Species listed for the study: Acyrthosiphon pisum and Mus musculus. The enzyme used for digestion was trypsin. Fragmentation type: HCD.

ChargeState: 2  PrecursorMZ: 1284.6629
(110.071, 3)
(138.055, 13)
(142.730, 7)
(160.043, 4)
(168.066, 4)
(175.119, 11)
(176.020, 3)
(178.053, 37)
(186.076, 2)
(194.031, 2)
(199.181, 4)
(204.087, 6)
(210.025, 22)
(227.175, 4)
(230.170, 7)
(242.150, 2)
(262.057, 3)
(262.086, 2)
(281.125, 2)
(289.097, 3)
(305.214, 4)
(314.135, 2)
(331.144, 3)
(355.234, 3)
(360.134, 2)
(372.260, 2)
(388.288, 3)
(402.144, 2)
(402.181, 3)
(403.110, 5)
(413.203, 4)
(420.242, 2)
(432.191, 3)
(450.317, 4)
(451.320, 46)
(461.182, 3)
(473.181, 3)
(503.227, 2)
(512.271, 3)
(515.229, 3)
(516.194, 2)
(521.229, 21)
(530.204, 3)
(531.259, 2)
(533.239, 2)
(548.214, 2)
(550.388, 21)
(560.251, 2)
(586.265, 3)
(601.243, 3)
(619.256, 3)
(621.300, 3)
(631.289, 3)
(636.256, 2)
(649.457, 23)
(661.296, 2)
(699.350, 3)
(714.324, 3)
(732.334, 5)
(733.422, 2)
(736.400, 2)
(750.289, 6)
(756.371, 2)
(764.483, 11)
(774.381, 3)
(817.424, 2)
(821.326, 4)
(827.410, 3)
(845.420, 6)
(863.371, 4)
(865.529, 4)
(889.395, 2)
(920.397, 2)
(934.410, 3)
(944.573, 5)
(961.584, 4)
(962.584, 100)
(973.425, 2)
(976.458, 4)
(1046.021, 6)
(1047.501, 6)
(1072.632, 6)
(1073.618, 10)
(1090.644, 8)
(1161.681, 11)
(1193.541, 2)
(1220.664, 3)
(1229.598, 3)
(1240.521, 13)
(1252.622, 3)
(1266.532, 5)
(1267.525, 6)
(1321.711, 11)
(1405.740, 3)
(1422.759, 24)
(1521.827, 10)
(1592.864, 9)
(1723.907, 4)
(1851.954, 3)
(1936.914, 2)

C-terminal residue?
The residue is lysine (K).

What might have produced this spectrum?
ILAGC[Carbamidomethyl]TTGAMAVTC[Carbamidomethyl]AQPTDVVK[TMTpro] (99%)

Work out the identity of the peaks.
199.181  a2
227.175  b2
242.150  internal-LAG
262.086  internal-C[Carbamidomethyl]T
289.097  internal-AGC[Carbamidomethyl]
305.214  cleaved tag
314.135  internal-PTD
331.144  internal-GAMA
355.234  b4
360.134  internal-C[Carbamidomethyl]AQ
402.181  internal-LAGC[Carbamidomethyl]
413.203  internal-PTDV
432.191  internal-AVTC[Carbamidomethyl]
451.320  y1
461.182  internal-TC[Carbamidomethyl]AQ
512.271  internal-PTDVV
550.388  y2
649.457  y3
699.350  b7-H2O
756.371  b8-H2O
764.483  y4
774.381  b8
817.424  a9
827.410  b9-H2O
845.420  b9
865.529  y5
944.573  y6-H2O
962.584  y6
976.458  b10
1047.501  b11
1072.632  y7-H2O
1073.618  y7-NH3
1090.644  y7
1161.681  y8
1229.598  b13-H2O
1321.711  y9
1405.740  y10-NH3
1422.759  y10
1521.827  y11
1592.864  y12
1723.907  y13
1851.954  y15